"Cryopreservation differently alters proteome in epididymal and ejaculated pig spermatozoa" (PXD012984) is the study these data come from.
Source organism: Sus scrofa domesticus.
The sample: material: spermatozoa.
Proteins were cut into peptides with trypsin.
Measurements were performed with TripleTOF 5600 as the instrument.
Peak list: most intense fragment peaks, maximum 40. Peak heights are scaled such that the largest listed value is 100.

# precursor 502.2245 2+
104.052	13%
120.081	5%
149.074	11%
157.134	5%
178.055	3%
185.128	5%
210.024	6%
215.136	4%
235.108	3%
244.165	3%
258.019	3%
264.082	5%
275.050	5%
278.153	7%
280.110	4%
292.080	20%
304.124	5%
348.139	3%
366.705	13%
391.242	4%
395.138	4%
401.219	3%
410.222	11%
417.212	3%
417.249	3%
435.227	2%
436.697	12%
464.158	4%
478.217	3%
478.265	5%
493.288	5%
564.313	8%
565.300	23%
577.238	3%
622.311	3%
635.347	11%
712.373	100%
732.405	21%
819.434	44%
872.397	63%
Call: MC[Carbamidomethyl]FSSIMK
How sure: 99%
Mods: carbamidomethylation on C2
Formula: C42H70N10O12S3
Calculated monoisotopic mass: 1002.4337 Da
Observed mass: 1002.434 Da
Residues whose order the peaks leave open: M7-K8
Matched peaks: immonium M (104.052); immonium F (120.081); int FS (235.108); a2 (264.082); y2 (278.153); b2 (292.080); y3 (391.242); int C[Carbamidomethyl]FS (395.138); int FSSI (435.227); y7²⁺ (436.697); y4 (478.265); y5 (565.300); y6 (712.373); y7 (872.397)